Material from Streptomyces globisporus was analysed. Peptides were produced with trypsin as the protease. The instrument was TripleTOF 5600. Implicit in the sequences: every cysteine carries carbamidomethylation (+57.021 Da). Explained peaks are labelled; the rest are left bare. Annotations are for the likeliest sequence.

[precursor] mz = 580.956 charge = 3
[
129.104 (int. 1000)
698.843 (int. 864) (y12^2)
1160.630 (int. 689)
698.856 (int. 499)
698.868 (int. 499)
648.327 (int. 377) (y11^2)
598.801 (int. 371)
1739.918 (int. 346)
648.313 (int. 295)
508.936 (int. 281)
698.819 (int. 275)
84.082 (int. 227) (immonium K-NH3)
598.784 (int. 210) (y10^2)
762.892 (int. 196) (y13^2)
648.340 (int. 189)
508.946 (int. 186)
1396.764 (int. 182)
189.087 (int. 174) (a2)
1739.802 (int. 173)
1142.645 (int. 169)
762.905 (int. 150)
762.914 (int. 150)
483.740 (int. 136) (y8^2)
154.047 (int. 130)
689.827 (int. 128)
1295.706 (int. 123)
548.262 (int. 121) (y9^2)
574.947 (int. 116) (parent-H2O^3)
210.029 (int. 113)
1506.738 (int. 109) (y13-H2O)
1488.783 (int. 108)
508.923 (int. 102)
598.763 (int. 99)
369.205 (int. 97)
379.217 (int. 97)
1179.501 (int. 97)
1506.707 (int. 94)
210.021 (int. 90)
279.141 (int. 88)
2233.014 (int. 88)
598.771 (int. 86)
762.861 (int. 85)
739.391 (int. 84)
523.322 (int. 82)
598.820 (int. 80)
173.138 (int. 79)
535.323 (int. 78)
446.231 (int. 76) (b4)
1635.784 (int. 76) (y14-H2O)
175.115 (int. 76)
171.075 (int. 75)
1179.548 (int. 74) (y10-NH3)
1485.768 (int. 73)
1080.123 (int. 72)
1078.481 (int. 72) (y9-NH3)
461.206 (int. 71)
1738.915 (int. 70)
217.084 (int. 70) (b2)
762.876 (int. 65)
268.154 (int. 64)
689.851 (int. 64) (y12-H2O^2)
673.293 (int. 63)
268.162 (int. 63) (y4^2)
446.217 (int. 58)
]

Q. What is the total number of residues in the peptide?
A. The peptide has 15 residues.

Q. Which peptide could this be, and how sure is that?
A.
1) SEKTVTETNTDRGFR: firm